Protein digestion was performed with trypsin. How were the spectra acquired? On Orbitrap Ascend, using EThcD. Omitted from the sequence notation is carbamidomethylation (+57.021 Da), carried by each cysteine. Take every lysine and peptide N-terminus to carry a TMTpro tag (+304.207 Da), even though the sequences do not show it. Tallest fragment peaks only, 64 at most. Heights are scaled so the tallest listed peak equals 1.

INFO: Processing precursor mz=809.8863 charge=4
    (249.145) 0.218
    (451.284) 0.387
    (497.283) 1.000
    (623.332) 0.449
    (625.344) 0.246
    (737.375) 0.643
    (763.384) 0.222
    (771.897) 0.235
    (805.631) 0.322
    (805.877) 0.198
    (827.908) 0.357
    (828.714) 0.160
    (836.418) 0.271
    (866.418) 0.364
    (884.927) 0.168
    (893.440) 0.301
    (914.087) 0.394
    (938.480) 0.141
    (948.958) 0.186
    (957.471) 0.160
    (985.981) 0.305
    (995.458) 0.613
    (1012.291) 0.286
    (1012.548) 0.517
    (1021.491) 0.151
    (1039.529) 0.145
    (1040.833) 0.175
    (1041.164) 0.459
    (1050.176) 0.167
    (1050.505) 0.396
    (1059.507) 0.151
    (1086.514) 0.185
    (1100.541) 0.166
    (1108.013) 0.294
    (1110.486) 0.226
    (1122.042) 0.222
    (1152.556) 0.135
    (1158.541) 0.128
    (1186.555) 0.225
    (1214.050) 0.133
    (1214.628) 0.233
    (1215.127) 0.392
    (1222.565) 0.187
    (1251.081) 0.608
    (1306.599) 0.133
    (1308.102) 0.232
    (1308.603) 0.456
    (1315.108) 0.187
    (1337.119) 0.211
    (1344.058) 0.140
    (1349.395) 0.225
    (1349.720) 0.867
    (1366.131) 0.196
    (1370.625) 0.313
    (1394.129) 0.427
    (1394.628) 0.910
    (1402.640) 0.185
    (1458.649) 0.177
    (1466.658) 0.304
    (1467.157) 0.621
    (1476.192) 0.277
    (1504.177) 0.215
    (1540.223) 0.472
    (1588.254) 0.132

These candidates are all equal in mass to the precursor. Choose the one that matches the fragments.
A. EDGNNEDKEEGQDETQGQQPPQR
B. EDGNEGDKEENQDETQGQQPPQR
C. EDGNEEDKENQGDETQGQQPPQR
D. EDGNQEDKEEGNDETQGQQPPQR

Answer: C
Looking at matched b, y, c and z ions, we get 24 for A, 25 for B, 35 for C and 22 for D.

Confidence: near certain
Labelled peaks: y(4)++ (249.145) | c(1) (451.284) | y(4) (497.283) | c(3) (623.332) | y(5) (625.344) | c(4) (737.375) | b(8)++ (763.384) | c(8)++ (771.897) | precursor-NH3++++ (805.631) | precursor-NH3++++ 13C (805.877) | b(9)++ (827.908) | c(9)++ (836.418) | c(5) (866.418) | b(10)++ (884.927) | c(10)++ (893.440) | y(8) (938.480) | b(11)++ (948.958) | c(11)++ (957.471) | c(12)++ (985.981) | c(6) (995.458) | y(9) (1039.529) | c(14)++ (1108.013) | c(7) (1110.486) | z(17)++ (1122.042) | z(10) (1152.556) | c(15)++ (1158.541) | z(18)++ (1186.555) | b(16)++ (1214.050) | c(16)++ (1222.565) | c(17)++ (1251.081) | b(18)++ (1306.599) | z(20)++ (1308.102) | z(20)++ 13C (1308.603) | c(18)++ (1315.108) | b(19)++ (1370.625) | z(22)++ (1394.129) | z(22)++ 13C (1394.628) | c(21)++ (1476.192) | c(22)++ (1540.223)